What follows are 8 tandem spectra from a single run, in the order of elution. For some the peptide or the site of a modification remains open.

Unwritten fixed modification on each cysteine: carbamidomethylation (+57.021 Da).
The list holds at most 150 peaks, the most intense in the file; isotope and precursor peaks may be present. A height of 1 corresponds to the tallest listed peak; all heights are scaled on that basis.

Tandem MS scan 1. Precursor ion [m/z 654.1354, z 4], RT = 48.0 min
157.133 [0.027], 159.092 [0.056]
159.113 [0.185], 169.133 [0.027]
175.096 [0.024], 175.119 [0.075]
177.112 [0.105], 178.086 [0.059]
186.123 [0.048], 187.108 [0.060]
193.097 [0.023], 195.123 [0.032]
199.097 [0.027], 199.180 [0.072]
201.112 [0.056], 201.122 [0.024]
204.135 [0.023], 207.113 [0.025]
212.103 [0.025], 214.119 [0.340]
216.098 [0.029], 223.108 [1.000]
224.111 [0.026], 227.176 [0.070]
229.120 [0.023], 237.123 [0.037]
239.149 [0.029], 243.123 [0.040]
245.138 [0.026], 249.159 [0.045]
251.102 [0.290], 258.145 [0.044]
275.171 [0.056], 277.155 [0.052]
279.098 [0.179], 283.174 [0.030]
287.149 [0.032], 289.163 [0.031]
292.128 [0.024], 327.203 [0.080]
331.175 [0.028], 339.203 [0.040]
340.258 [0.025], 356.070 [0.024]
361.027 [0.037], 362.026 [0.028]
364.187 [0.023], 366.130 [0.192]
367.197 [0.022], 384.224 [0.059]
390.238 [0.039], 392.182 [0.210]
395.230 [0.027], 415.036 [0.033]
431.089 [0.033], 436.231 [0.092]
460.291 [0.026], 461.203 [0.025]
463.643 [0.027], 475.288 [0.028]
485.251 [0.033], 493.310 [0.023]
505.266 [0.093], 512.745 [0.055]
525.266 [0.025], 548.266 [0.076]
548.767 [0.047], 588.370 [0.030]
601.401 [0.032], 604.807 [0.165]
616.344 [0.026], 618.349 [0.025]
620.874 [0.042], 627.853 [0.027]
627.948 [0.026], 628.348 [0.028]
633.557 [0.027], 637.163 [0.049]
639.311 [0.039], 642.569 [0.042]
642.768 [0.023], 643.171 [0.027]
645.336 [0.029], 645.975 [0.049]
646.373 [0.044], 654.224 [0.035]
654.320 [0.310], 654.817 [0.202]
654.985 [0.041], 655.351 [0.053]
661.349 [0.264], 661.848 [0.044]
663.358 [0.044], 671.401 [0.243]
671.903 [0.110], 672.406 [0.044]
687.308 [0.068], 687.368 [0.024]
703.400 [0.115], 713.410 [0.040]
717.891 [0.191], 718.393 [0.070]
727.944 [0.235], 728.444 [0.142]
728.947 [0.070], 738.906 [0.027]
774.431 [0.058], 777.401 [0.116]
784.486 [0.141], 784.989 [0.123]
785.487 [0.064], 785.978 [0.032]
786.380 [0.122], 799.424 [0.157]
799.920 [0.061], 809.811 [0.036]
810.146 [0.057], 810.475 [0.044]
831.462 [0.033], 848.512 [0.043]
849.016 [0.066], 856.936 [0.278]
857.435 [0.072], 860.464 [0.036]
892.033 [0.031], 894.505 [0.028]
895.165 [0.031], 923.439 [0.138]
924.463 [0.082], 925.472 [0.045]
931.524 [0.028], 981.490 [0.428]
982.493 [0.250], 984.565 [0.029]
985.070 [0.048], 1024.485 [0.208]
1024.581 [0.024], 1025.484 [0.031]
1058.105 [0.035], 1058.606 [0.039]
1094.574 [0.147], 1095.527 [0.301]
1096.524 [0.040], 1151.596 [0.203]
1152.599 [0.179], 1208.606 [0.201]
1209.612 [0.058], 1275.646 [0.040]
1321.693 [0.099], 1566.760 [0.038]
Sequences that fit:
* SVIAKFNASQLITQRQQVSLLIR (confidence 0.90)
Marked peaks: [(671.401, "y11++"), (727.944, "y12++"), (159.113, "a2+"), (728.444, "y12++ M+1"), (784.486, "y13++"), (784.989, "y13++ M+1"), (671.903, "y11++ M+1"), (175.119, "y1+"), (728.947, "y12++ M+2"), (849.016, "y14++ M+1"), (785.487, "y13++ M+2"), (187.108, "b2+"), (810.146, "y21+++ M+1"), (985.070, "y17++ M+1"), (672.406, "y11++ M+2"), (810.475, "y21+++ M+2"), (848.512, "y14++"), (620.874, "y10++"), (1058.606, "y18++ M+1"), (809.811, "y21+++"), (1058.105, "y18++"), (601.401, "y5+"), (892.033, "y15++"), (984.565, "y17++")]

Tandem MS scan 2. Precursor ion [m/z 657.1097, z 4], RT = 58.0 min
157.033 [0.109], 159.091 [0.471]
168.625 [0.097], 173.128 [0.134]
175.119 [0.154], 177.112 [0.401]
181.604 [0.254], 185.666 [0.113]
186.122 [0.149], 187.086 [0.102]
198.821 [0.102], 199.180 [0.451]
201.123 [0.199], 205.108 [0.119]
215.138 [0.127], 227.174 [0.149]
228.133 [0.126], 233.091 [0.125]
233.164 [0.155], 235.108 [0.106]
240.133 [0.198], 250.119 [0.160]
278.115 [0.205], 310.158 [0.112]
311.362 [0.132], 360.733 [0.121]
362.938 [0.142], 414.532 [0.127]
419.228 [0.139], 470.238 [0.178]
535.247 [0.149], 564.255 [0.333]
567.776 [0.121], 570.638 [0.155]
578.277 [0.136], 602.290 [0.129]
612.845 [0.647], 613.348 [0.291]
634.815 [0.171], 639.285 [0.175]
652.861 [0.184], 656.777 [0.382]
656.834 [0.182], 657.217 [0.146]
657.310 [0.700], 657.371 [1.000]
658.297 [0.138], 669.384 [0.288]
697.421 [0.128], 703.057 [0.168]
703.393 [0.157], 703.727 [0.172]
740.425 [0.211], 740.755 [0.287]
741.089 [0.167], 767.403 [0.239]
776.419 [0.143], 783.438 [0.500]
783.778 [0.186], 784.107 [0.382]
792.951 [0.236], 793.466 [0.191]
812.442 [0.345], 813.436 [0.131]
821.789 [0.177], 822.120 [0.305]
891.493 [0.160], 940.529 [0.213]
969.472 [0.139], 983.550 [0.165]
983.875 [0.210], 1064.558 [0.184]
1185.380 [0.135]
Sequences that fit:
* YNQILRIEEEIGAGVKFAGKSFR (confidence 0.90)
Marked peaks: [(612.845, "y12++"), (783.438, "y21+++"), (784.107, "y21+++ M+2"), (812.442, "y7+"), (613.348, "y12++ M+1"), (669.384, "y13++"), (940.529, "y8+"), (278.115, "b2+"), (783.778, "y21+++ M+1"), (652.861, "p-NH3++++"), (703.727, "y19+++ M+2"), (703.057, "y19+++"), (250.119, "a2+"), (703.393, "y19+++ M+1"), (175.119, "y1+"), (228.133, "int. AGV")]

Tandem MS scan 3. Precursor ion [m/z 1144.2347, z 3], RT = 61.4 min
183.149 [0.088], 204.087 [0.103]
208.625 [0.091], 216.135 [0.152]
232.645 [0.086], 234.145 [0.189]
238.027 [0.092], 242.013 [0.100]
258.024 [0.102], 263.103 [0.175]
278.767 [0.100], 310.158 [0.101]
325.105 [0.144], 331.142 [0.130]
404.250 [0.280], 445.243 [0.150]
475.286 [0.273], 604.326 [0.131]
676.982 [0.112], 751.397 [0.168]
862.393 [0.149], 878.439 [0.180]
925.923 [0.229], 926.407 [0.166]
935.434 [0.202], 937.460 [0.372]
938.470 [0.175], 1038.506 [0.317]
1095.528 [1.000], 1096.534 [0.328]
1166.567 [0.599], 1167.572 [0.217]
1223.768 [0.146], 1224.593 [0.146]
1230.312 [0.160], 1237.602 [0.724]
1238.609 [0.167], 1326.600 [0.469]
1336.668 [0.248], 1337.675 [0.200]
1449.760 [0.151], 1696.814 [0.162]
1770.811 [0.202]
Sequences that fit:
* DFIKNM(+15.99)ITGTSQADCAVLIVAAGTGEFEAGISK (confidence 0.90)
Marked peaks: [(1095.528, "y11+"), (1237.602, "y13+"), (1166.567, "y12+"), (937.460, "y9+"), (1096.534, "y11+ M+1"), (1038.506, "y10+"), (404.250, "y4+"), (475.286, "y5+"), (1336.668, "y14+"), (925.923, "b17-H2O++"), (1167.572, "y12+ M+1"), (1337.675, "y14+ M+1"), (234.145, "y2+"), (878.439, "b7+"), (938.470, "y9+ M+1"), (263.103, "b2+"), (751.397, "y7+"), (1238.609, "y13+ M+1"), (926.407, "b17-NH3++"), (216.135, "y2-H2O+"), (1449.760, "y15+"), (1224.593, "b11+"), (604.326, "y6+"), (331.142, "int. CAV")]

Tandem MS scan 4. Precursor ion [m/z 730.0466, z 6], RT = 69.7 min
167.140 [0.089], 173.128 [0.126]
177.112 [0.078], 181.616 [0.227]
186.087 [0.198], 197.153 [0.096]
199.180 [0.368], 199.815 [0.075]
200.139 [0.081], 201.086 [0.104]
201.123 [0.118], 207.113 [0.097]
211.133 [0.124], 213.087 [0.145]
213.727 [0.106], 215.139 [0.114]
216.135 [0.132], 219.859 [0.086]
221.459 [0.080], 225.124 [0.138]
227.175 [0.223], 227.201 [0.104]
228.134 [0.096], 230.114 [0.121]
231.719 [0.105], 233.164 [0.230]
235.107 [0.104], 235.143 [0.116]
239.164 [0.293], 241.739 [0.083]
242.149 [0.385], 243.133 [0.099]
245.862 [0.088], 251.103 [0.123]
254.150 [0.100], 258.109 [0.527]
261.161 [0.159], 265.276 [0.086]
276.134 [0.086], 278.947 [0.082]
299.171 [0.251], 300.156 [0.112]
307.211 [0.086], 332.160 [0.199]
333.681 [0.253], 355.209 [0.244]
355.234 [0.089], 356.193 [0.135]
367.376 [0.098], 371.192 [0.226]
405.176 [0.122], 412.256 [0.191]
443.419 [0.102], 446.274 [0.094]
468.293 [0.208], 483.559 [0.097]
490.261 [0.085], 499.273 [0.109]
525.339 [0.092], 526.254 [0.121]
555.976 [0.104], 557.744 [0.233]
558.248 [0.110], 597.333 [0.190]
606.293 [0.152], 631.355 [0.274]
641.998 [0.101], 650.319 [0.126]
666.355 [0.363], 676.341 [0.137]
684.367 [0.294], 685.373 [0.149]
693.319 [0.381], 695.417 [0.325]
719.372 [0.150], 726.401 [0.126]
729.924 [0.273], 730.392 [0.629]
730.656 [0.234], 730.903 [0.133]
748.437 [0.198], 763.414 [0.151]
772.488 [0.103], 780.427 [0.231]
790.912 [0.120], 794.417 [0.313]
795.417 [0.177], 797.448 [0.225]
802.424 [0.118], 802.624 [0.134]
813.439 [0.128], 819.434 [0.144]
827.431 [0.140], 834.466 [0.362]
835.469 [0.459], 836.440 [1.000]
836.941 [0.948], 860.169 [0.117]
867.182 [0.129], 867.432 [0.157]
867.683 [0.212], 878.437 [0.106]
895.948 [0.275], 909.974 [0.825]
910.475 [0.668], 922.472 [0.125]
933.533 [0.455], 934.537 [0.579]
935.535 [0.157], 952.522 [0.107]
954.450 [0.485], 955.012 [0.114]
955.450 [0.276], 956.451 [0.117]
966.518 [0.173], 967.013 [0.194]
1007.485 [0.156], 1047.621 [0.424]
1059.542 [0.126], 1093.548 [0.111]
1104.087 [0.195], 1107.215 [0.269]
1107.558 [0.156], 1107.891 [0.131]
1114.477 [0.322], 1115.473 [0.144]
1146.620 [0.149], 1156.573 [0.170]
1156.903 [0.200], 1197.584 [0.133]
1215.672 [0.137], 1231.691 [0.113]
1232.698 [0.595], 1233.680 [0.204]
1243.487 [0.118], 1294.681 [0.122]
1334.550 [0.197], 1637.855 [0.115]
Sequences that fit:
* LQINQSIIFCNSTQRVELLAKKITELGYCCYYIHAK (confidence 0.90)
Marked peaks: [(954.450, "y7+"), (242.149, "b2+"), (666.355, "b6-H2O+"), (1114.477, "y8+"), (794.417, "y6+"), (684.367, "b6+"), (955.450, "y7+ M+1"), (631.355, "y5+"), (355.209, "y3+"), (557.744, "y8++"), (780.427, "b7-NH3+"), (797.448, "b7+"), (468.293, "y4+"), (1334.550, "y10+"), (597.333, "b5+"), (795.417, "y6+ M+1"), (685.373, "b6+ M+1"), (1115.473, "y8+ M+1"), (225.124, "b2-NH3+"), (356.193, "int. QIN"), (201.123, "y2-NH3+"), (956.451, "y7+ M+2"), (300.156, "int. ELG"), (558.248, "y8++ M+1"), (355.234, "b3+"), (200.139, "y2-H2O+")]

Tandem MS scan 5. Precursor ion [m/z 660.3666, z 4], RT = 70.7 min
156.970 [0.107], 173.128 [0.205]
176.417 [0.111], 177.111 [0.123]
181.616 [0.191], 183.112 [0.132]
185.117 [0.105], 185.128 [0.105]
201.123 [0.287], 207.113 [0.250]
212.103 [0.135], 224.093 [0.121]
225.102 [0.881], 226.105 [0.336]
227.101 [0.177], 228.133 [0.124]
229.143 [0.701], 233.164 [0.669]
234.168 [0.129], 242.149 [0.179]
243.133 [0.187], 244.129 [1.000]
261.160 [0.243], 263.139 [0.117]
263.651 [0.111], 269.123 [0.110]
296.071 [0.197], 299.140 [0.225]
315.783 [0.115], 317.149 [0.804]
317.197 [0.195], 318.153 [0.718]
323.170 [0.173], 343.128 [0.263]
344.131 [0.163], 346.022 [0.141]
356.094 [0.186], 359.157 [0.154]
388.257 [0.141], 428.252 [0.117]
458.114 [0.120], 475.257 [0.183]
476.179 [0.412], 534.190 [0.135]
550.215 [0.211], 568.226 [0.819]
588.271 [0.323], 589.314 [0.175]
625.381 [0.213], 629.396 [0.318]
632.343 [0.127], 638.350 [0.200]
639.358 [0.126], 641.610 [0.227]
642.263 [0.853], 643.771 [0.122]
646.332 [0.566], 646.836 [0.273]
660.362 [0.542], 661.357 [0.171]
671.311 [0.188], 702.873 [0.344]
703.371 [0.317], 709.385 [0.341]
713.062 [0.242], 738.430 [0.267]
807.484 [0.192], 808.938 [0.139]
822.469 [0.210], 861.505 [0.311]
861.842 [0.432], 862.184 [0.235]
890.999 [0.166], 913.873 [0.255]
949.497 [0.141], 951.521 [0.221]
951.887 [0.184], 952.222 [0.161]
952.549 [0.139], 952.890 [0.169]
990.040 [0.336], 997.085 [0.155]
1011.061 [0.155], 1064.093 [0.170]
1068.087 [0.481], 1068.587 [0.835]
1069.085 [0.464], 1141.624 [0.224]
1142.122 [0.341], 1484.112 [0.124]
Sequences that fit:
* RLPHTNVMVENIVAIELAYINTK (confidence 0.90)
Marked peaks: [(1068.587, "y19++ M+1"), (229.143, "y4-H2O++"), (646.332, "b11++"), (660.362, "p++++"), (1068.087, "y19++"), (1069.085, "y19++ M+2"), (702.873, "b12++"), (709.385, "y6+"), (703.371, "b12++ M+1"), (646.836, "b11++ M+1"), (951.521, "y8+"), (822.469, "y7+"), (638.350, "y5+"), (475.257, "b8++"), (589.314, "b10++"), (949.497, "b8+"), (639.358, "y5+ M+1")]

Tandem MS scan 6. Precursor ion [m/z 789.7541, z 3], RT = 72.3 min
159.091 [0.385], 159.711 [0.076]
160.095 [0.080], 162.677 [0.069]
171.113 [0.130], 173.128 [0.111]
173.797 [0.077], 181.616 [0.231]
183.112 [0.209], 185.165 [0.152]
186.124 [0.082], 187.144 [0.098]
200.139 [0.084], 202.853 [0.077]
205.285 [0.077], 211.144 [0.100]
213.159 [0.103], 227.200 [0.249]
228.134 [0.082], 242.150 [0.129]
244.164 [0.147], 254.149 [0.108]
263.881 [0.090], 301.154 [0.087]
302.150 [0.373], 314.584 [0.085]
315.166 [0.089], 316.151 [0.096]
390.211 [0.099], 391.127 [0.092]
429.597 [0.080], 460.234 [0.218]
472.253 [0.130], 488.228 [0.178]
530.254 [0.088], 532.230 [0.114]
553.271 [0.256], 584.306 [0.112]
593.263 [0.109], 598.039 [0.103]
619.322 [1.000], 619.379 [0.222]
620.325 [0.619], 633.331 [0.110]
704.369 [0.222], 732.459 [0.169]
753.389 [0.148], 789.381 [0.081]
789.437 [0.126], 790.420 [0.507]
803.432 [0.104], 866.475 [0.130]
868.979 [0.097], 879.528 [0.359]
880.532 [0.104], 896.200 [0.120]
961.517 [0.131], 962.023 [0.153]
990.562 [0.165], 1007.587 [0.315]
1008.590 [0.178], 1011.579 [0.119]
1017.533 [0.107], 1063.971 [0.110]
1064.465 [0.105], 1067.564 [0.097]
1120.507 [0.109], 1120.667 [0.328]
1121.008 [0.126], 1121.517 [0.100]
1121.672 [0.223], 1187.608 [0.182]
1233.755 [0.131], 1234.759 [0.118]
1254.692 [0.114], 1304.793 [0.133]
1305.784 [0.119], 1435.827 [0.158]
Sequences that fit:
* VAM(+15.99)QDATAQMALLQFISSGLKK (confidence 0.85)
Marked peaks: [(879.528, "y8+"), (1120.667, "y10+"), (1007.587, "y9+"), (1121.672, "y10+ M+1"), (619.379, "y6+"), (1008.590, "y9+ M+1"), (732.459, "y7+"), (990.562, "y9-NH3+"), (1435.827, "y13+"), (962.023, "y18++ M+1"), (1304.793, "y12+"), (1233.755, "y11+"), (961.517, "y18++"), (171.113, "b2+"), (1234.759, "y11+ M+1"), (254.149, "b3-CH4SO+"), (880.532, "y8+ M+1"), (391.127, "int. M(+15.99)QD")]

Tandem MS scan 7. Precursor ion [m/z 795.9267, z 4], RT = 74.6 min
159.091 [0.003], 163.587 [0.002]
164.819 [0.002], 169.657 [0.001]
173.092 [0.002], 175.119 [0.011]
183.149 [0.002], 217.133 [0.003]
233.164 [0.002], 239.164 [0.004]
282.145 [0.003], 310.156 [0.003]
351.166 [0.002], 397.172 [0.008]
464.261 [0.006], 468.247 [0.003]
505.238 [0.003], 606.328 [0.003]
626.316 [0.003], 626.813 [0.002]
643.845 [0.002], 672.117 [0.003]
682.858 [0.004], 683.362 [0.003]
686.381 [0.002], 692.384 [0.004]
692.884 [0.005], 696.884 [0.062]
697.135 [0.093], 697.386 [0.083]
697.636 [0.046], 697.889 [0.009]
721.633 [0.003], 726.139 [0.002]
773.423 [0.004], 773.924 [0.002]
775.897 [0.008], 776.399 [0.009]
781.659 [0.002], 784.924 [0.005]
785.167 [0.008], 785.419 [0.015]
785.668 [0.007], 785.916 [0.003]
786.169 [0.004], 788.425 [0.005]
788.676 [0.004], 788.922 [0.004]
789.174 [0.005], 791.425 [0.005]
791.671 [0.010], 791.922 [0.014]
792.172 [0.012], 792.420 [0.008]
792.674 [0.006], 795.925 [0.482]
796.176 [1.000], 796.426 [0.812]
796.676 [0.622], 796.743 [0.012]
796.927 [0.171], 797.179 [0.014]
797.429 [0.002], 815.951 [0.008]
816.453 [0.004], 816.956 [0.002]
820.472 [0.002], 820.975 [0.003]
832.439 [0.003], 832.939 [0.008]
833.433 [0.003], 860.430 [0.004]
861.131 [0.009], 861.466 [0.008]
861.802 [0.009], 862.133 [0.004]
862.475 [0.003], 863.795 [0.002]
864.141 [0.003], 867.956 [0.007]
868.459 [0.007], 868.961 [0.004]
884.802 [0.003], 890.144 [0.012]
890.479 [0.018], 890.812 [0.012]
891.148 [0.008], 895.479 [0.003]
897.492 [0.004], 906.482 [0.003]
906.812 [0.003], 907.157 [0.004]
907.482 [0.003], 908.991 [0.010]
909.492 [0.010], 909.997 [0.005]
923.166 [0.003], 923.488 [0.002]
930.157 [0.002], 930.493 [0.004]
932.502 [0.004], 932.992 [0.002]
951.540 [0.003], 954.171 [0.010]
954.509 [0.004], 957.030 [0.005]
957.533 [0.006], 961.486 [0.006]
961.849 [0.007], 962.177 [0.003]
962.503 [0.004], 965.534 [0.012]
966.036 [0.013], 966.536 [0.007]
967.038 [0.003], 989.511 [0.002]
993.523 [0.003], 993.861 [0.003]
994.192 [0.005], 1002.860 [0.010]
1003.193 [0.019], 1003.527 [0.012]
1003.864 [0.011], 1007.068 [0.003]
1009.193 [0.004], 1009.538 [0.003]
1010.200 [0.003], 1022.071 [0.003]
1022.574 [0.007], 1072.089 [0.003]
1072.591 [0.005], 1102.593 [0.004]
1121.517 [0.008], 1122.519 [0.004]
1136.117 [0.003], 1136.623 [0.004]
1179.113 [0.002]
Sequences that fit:
* (-17.03)-QAVDVSPLRRVNQAIWLLCTGAREAAFR (confidence 0.45)
* (-17.03)-QAVDVSPLRRVNQAIWLICTGAREAAFR (confidence 0.45)
The sequence fits with Ile and with Leu.
Marked peaks for the leading candidate: [(796.176, "p++++ M+1"), (796.426, "p++++ M+2"), (796.676, "p++++ M+3"), (795.925, "p++++"), (1003.193, "b27+++ M+1"), (791.922, "p-NH3++++ M+1"), (966.036, "b17++ M+1"), (1003.527, "b27+++ M+2"), (792.172, "p-NH3++++ M+2"), (965.534, "b17++"), (1003.864, "b27+++ M+3"), (175.119, "y1+"), (908.991, "b16++"), (909.492, "b16++ M+1"), (1002.860, "b27+++"), (791.671, "p-NH3++++"), (776.399, "y13++ M+1"), (397.172, "b4+"), (1121.517, "y10-NH3+"), (775.897, "y13++"), (792.420, "p-NH3++++ M+3"), (815.951, "b15++"), (966.536, "b17++ M+2"), (1022.574, "b18++ M+1"), (868.459, "y15++ M+1"), (867.956, "y15++"), (961.486, "y9-NH3+"), (464.261, "y4+"), (957.533, "b17-NH3++ M+1"), (791.425, "p-H2O++++"), (909.997, "b16++ M+2"), (957.030, "b17-NH3++"), (930.493, "b25+++ M+1"), (816.453, "b15++ M+1"), (1122.519, "y10-NH3+ M+1"), (868.961, "y15++ M+2"), (682.858, "y12++"), (860.430, "y8-NH3+"), (1022.071, "b18++"), (626.316, "y11++"), (906.812, "b24+++ M+1"), (159.091, "W immonium"), (967.038, "b17++ M+3"), (282.145, "b3+"), (906.482, "b24+++"), (832.439, "y14++"), (683.362, "y12++ M+1"), (606.328, "b16+++"), (930.157, "b25+++"), (626.813, "y11++ M+1"), (816.956, "b15++ M+2")]

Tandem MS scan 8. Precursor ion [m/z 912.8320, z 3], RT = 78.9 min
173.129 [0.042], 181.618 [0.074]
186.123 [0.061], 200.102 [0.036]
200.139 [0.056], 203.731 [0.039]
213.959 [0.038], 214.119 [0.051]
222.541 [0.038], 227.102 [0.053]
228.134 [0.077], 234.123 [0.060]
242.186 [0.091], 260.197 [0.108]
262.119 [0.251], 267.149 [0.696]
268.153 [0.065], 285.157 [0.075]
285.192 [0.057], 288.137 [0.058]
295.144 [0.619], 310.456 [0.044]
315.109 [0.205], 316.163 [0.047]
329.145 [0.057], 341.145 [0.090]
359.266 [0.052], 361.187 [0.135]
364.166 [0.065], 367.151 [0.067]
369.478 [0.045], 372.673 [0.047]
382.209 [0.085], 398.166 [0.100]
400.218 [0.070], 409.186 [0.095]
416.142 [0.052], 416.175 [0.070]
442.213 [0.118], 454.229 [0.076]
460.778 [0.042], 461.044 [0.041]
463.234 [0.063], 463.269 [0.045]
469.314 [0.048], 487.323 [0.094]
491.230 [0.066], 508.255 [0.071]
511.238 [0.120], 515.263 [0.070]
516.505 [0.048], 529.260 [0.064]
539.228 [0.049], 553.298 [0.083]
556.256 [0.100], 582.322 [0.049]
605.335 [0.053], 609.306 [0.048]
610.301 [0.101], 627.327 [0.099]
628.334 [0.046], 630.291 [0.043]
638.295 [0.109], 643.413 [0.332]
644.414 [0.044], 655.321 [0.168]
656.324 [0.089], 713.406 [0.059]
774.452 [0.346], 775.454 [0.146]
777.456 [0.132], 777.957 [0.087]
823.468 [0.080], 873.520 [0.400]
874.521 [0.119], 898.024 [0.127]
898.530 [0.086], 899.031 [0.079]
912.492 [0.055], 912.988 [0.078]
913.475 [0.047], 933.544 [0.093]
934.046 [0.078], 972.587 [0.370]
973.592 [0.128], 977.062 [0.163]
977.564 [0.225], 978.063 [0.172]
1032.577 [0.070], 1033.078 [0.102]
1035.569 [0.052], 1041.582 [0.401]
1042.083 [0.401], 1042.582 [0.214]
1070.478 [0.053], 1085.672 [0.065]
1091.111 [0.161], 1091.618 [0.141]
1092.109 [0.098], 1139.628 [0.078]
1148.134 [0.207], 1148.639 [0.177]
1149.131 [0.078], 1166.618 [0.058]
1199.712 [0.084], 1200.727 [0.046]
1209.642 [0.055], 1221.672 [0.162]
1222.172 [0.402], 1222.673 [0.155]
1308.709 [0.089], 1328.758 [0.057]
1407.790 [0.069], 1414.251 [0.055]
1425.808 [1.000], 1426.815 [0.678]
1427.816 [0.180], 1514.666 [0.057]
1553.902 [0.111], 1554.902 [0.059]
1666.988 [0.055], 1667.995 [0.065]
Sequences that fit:
* FFFNVESAGALKPENIVVMGVQVLK (confidence 0.99)
Marked peaks: [(1425.808, "y13+"), (267.149, "a2+"), (1426.815, "y13+ M+1"), (295.144, "b2+"), (1222.172, "y23++ M+1"), (1041.582, "y20++"), (1042.083, "y20++ M+1"), (873.520, "y8+"), (972.587, "y9+"), (774.452, "y7+"), (643.413, "y6+"), (262.119, "int. FN"), (977.564, "y19++ M+1"), (1042.582, "y20++ M+2"), (1148.134, "y22++"), (1427.816, "y13+ M+2"), (1148.639, "y22++ M+1"), (978.063, "y19++ M+2"), (655.321, "b5+"), (977.062, "y19++"), (1221.672, "y23++"), (1091.111, "y21++"), (1222.673, "y23++ M+2"), (775.454, "y7+ M+1"), (1091.618, "y21++ M+1"), (361.187, "int. FNV"), (777.456, "y14++"), (973.592, "y9+ M+1"), (898.024, "y17++"), (874.521, "y8+ M+1"), (442.213, "b3+"), (1553.902, "y14+"), (638.295, "b5-NH3+"), (260.197, "y2+"), (1033.078, "y20-H2O++ M+1"), (556.256, "b4+"), (627.327, "a5+"), (409.186, "int. FFN"), (487.323, "y4+"), (933.544, "y18++"), (242.186, "y2-H2O+"), (341.145, "int. PEN"), (656.324, "b5+ M+1"), (777.957, "y14++ M+1"), (898.530, "y17++ M+1"), (1199.712, "y11+"), (553.298, "int. PENIV"), (899.031, "y17++ M+2"), (934.046, "y18++ M+1"), (1149.131, "y22++ M+2"), (1139.628, "y22-NH3++"), (228.134, "int. NI"), (454.229, "int. PENI"), (285.157, "int. GVQ"), (508.255, "int. FFNV"), (1032.577, "y20-H2O++"), (1407.790, "y13-H2O+"), (1667.995, "y15+ M+1"), (1085.672, "y10+"), (268.153, "a2+ M+1"), (186.123, "int. NV-CO"), (234.123, "int. FN-CO"), (1554.902, "y14+ M+1"), (713.406, "y13++"), (288.137, "int. VMG"), (1328.758, "y12+"), (200.139, "int. NI-CO"), (1666.988, "y15+"), (227.102, "int. PE"), (359.266, "y3+"), (214.119, "int. NV"), (539.228, "b4-NH3+"), (469.314, "y4-H2O+"), (628.334, "a5+ M+1"), (644.414, "y6+ M+1"), (200.102, "int. AGA")]

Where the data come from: The sample was prepared from Drosophila melanogaster. Cleaved with trypsin. Instrument: Orbitrap Eclipse, HCD.